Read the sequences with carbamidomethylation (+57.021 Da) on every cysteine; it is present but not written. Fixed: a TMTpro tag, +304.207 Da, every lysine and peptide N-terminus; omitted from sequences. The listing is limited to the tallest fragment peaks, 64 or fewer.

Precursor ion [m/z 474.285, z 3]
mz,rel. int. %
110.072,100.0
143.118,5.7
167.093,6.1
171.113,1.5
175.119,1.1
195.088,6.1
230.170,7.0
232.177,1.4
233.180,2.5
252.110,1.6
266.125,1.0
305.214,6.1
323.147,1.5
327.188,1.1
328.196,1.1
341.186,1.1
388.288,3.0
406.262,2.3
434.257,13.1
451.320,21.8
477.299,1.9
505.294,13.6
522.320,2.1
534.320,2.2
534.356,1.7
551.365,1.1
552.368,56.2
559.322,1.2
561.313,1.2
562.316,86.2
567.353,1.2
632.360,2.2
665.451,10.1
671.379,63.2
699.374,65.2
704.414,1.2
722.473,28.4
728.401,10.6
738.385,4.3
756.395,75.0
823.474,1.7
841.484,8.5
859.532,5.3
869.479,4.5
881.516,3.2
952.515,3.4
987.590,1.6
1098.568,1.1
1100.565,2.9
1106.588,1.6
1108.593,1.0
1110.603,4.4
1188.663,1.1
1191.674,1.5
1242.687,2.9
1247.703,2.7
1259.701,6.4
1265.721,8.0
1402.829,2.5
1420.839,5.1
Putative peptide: EAGHGITK
Estimated probability: 99%
Mods: only the fixed ones
Molecular formula: C50[13C]14H107N13[15N]4O18
Monoisotopic mass: 1419.8331 Da
Intensity explained: 90%
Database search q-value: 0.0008
From protein: Calcium-transporting ATPase (ATP2B4, A0A9F5IN79)
Residues: 768-775
Organism: Python bivittatus
Measured neutral mass: 1419.833 Da
Interpreted peaks: 110.072 H immonium | 143.118 int. GI-CO | 167.093 int. GH-CO | 171.113 int. GI | 195.088 int. GH | 252.110 int. GHG | 266.125 int. AGH | 305.214 tag ion | 323.147 int. AGHG | 341.186 b4-H2O²⁺ | 406.262 a1 | 434.257 b1 | 451.320 y1 | 477.299 a2 | 505.294 b2 | 534.320 a3 | 534.356 y2-H2O | 552.368 y2 | 562.316 b3 | 665.451 y3 | 671.379 a4 | 699.374 b4 | 722.473 y4 | 728.401 a5 | 738.385 b5-H2O | 756.395 b5 | 841.484 a6 | 859.532 y5 | 869.479 b6 | 952.515 b7-H2O | 987.590 y7 | 1420.839 parent

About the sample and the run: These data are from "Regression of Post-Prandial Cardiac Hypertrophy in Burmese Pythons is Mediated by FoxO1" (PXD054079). The sample derives from Python bivittatus. Recorded for this sample: material: heart ventricle tissue; mixed: pooled feeding timepoints (TMT multiplex). Digestion of the proteins employed trypsin. Source instrument: Q Exactive HF-X. These are deconvoluted peaks, so an ion of higher charge, the precursor included, can appear at its 1+ m/z.